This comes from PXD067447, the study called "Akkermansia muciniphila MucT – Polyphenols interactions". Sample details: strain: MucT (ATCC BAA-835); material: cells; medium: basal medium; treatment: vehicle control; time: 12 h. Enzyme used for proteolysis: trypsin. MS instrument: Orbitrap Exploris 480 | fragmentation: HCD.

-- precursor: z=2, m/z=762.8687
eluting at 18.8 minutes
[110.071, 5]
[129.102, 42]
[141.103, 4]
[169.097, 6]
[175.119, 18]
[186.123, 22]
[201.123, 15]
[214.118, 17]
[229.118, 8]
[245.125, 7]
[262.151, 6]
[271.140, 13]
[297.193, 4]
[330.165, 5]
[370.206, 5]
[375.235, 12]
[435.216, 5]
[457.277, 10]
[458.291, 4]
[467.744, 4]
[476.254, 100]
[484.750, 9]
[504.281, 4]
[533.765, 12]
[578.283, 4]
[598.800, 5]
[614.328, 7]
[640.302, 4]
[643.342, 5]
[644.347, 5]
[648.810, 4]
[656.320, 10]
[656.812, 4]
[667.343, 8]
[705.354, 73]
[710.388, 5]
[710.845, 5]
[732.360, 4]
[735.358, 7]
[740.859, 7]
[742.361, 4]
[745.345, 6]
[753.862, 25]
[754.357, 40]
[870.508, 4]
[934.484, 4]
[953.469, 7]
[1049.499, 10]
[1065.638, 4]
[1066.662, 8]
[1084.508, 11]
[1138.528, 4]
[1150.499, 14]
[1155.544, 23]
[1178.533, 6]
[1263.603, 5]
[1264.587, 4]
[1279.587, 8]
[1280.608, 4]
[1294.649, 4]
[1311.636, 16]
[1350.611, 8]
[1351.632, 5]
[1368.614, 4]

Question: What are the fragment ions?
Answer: 175.119 = y1 +R; 262.151 = y2 +S; 375.235 = y3 +I; 504.281 = y4 +E; 667.343 = y5 +Y; 476.254 = y7++ +QR; 533.765 = y8++ +D; 648.810 = y10++ +TE; 705.354 = y11++ +L; 229.118 = b2 +DL; 330.165 = b3 +T; 1150.499 = b9; 1350.611 = b11 +IS; 245.125 = y2-NH3; 467.744 = y7-NH3++; 1049.499 = y8-NH3; 1178.533 = y9-NH3; 1279.587 = y10-NH3; 640.302 = y10-NH3++; 201.123 = a2; 753.862 = parent-H2O++; 754.357 = parent-NH3++

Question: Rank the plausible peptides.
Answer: DLTEDQRYEISR (99%)
Probable second peptide in the scan: NVGVAMNEFKSNSK (2+), giving 214.118 = b2; 271.140 = b3; 370.206 = b4; 435.216 = y4; 953.469 = y8; 1084.508 = y9; 1155.544 = y10; 1311.636 = y12